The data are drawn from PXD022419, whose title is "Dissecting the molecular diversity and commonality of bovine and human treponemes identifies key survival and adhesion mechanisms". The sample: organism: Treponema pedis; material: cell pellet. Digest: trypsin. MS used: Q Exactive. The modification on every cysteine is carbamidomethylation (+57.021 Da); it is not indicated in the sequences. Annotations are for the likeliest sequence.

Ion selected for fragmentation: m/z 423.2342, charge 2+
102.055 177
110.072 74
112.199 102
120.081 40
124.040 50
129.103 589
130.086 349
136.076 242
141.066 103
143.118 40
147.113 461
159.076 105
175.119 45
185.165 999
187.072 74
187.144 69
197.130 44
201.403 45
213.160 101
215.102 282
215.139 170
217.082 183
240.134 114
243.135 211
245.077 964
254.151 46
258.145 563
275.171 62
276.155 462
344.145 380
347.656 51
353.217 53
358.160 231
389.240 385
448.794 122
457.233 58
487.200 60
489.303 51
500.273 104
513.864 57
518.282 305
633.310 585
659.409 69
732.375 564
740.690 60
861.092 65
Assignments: 147.113 y1, 276.155 y2, 389.240 y3, 518.282 y4, 633.310 y5, 732.375 y6, 213.160 b2, 457.233 b4, 129.103 y1-H2O, 130.086 y1-NH3, 258.145 y2-H2O, 500.273 y4-H2O, 185.165 a2, 215.102 VD internal, 215.139 EL-CO internal, 217.082 DE-CO internal, 243.135 EL internal, 245.077 DE internal, 344.145 VDE internal, 358.160 DEL internal, 487.200 DELE internal, 102.055 imm. E
Rank 1: IVDELEK - firm, 99%
PTMs: none; Formula: C37H64N8O14; Theoretical neutral mass: 844.4542 Da; Precursor mass error: -0.4 ppm; Explained intensity: 82%; Source protein: Oligopeptidase F (pepF, S5ZZB5); Location: 599-605; Measured neutral mass: 844.454 Da